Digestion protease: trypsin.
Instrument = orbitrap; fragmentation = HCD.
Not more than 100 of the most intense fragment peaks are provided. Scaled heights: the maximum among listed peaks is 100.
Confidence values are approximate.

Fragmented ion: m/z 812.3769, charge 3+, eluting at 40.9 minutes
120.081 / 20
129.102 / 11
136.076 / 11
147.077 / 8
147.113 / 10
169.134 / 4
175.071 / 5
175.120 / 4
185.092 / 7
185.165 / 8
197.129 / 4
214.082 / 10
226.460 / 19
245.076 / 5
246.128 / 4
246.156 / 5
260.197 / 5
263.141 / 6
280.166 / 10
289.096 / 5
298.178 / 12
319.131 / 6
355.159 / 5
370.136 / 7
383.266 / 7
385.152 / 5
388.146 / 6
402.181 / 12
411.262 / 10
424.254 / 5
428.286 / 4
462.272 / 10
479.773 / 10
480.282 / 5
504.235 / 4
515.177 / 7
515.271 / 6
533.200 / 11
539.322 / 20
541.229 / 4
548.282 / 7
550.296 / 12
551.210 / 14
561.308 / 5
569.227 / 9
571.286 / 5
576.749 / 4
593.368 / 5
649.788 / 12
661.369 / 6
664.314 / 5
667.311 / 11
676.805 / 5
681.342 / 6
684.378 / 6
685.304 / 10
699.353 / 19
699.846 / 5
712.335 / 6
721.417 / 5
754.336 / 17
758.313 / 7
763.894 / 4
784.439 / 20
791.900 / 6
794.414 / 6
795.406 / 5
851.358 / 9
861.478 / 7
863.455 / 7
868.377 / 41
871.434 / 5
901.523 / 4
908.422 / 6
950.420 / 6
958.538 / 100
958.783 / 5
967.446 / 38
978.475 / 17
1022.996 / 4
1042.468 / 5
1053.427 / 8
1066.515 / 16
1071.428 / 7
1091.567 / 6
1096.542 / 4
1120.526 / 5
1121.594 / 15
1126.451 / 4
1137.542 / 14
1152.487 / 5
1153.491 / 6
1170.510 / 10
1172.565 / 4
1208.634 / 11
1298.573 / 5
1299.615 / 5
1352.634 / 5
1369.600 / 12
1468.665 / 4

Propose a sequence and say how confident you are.
EDFSAAHPDTVQAVVNSYEEAR
Reliability: 99%
Could also be: none

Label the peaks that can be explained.
m/z 868.377: y7
m/z 967.446: y8
m/z 120.081: Imm-F
m/z 754.336: y6
m/z 1066.515: y9
m/z 1137.542: y10
m/z 1369.600: b13
m/z 649.788: b12²⁺
m/z 136.076: Imm-Y
m/z 667.311: y5
m/z 685.304: b13²⁺
m/z 1170.510: b11
m/z 851.358: y7-NH3
m/z 1053.427: b10-H2O
m/z 1071.428: b10
m/z 758.313: b7
m/z 950.420: y8-NH3
m/z 1153.491: b11-H2O isotope
m/z 246.156: y2
m/z 1152.487: b11-H2O
m/z 1298.573: b12
m/z 245.076: b2
m/z 1120.526: y10-NH3
m/z 504.235: y4
m/z 1468.665: b14
m/z 576.749: b11-H2O²⁺
m/z 175.120: y1